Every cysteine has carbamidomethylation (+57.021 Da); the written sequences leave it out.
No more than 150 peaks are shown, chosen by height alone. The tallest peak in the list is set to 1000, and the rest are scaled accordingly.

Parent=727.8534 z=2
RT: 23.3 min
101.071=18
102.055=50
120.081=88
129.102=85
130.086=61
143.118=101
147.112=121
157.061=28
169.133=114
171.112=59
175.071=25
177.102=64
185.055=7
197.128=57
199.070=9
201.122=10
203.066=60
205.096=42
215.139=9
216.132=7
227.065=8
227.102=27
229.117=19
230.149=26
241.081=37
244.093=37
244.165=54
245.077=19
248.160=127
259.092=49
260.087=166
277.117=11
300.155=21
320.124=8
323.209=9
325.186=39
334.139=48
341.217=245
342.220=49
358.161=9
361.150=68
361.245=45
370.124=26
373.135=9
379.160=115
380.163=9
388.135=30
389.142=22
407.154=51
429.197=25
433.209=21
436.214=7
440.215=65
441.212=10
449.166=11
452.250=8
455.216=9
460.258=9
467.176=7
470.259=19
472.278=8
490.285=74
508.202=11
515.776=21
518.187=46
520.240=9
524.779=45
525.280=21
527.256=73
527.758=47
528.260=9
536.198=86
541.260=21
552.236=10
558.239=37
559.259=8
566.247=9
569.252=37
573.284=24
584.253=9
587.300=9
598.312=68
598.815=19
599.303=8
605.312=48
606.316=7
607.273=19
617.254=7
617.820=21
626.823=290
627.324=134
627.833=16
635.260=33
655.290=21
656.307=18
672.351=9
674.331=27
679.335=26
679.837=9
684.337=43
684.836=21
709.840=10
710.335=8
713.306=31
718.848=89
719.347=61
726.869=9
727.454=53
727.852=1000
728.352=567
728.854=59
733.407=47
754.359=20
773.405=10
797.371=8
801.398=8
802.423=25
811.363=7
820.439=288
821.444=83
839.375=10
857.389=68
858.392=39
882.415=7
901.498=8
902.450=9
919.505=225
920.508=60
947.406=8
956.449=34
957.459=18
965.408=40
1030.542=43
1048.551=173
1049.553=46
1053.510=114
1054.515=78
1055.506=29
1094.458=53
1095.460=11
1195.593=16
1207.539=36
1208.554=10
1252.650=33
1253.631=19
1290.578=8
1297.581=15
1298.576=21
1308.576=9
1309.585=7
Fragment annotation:
147.11: y1
248.16: y2
361.25: y3
490.29: y4
605.31: y5
733.41: y6
820.44: y7
919.51: y8
460.26: y8++
1048.55: y9
524.78: y9++
598.31: y10++
1252.65: y11
626.82: y11++
684.34: y12++
203.07: b2
260.09: b3
407.15: b4
536.20: b5
635.26: b6
1094.46: b10
1207.54: b11
129.10: y1-H2O
130.09: y1-NH3
230.15: y2-H2O
472.28: y4-H2O
587.30: y5-H2O
802.42: y7-H2O
901.50: y8-H2O
1030.54: y9-H2O
515.78: y9-H2O++
617.82: y11-H2O++
185.06: b2-H2O
518.19: b5-H2O
617.25: b6-H2O
947.41: b9-H2O
1290.58: b12-H2O
175.07: a2
379.16: a4
508.20: a5
607.27: a6
718.85: precursor-H2O++
727.85: precursor++
177.10: internal GF-CO
197.13: internal LT-H2O
201.12: internal EV-CO
205.10: internal GF
215.14: internal LT
216.13: internal SK
227.07: internal DE-H2O
229.12: internal EV
245.08: internal DE
277.12: internal FE
320.12: internal DGF
334.14: internal GFE
358.16: internal DEL
433.21: internal GFEV
449.17: internal DGFE
102.06: E immonium
120.08: F immonium
380.16: a4 isotope
525.28: y9++ isotope
598.82: y10++ isotope
606.32: y5 isotope
627.32: y11++ isotope
684.84: y12++ isotope
719.35: precursor-H2O++ isotope
728.35: precursor++ isotope
728.85: precursor++ 2nd isotope
821.44: y7 isotope
920.51: y8 isotope
1049.55: y9 isotope
1095.46: b10 isotope
Ranked matches:
* SDGFEVSKDELTK [very strong, 99%]
Monoisotopic mass: 1453.6937 Da
Error: -1.0 ppm
Taxon: Nezara viridula
Apparently also in the isolation window: AVEEEPVQDEPVEEEEPPK, charge 3, m/z 727.00; its peaks: b2 171.11, y2 244.17, b3 300.16, y3 341.22, b4 429.20, y4 470.26, b5 558.24, y5 599.30, b6 655.29, b7 754.36, y7 857.39, b8 882.42, y8 956.45, y9 1053.51, y11 1297.58

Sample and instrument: Sample species: Nezara viridula. The sample: material: salivary glands; sex and stage: mature female; extract: soluble protein extract, trypsin digest. Protease: trypsin. The peptides were measured on Q Exactive Plus.